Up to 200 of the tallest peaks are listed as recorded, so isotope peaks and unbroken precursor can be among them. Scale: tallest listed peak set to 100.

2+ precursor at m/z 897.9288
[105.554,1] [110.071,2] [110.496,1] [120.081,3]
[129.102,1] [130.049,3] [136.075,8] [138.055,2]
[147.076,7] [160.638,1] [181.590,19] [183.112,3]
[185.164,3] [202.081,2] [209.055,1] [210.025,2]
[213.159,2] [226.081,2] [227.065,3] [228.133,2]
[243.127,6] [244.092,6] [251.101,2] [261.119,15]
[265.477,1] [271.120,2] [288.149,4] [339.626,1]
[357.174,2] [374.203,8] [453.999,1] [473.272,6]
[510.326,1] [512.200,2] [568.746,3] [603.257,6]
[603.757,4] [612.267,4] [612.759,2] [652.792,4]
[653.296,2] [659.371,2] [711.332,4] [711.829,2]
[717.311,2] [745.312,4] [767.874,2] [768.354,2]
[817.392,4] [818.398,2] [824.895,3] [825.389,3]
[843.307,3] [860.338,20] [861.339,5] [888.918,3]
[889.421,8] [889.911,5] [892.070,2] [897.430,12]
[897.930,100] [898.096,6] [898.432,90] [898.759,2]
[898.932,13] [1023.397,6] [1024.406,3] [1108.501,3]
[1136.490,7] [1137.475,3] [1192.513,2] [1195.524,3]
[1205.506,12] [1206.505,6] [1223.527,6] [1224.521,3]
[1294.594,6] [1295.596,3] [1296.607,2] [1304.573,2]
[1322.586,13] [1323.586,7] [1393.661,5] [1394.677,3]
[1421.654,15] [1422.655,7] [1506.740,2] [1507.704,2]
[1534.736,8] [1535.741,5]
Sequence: RMPC(cam)AEDYLSVVLNQ
Probability correct: 99%
PTMs: carbamidomethylation on C4 | Elemental formula: C76H123N21O25S2 | Precursor mass error: -0.6 ppm | Intensity explained: 82% | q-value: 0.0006 | Neutral mass: 1793.843 Da | Termini: one end was not made by the enzyme | Residues the ladder does not order: R1-M2, P3-E6
Interpreted peaks: 897.93 -> p 2+, 898.43 -> p 2+ isotope, 860.34 -> b7, 261.12 -> y2, 1421.65 -> b12, 898.93 -> p 2+ 2nd isotope, 1322.59 -> b11, 1205.51 -> b10-H2O, 374.20 -> y3, 889.42 -> p-NH3 2+, 1534.74 -> b13, 136.08 -> imm. Y, 1323.59 -> b11 isotope, 147.08 -> y1, 1136.49 -> b9, 1422.66 -> b12 isotope, 1206.51 -> b10-H2O isotope, 244.09 -> y2-NH3, 473.27 -> y4, 603.26 -> b10-H2O 2+, 1223.53 -> b10, 1294.59 -> a11, 1023.40 -> b8, 1535.74 -> b13 isotope, 861.34 -> b7 isotope, 1393.66 -> a12, 711.33 -> b12 2+, 612.27 -> b10 2+, 603.76 -> b10-H2O 2+ isotope, 745.31 -> b6, 652.79 -> b11-H2O 2+, 288.15 -> b2, 824.90 -> b14 2+, 1295.60 -> a11 isotope, 1024.41 -> b8 isotope, 825.39 -> b14 2+ isotope, 1224.52 -> b10 isotope, 130.05 -> y1-NH3, 1195.52 -> a10, 185.16 -> internal-VL-CO, 888.92 -> p-H2O 2+, 568.75 -> b9 2+, 843.31 -> b7-NH3, 1507.70 -> y13, 767.87 -> b13 2+, 1506.74 -> a13, 1296.61 -> a11 2nd isotope, 653.30 -> b11-H2O 2+ isotope, 213.16 -> internal-VL, 512.20 -> b8 2+, 659.37 -> y6, 717.31 -> a6, 1304.57 -> b11-H2O, 357.17 -> y3-NH3, 711.83 -> b12 2+ isotope, 228.13 -> internal-LN, 271.12 -> b2-NH3

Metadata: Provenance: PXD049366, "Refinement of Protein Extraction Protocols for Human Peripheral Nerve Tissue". organism=Homo sapiens. Peptides were generated by digestion with trypsin. Data were collected with HCD fragmentation on Orbitrap Eclipse.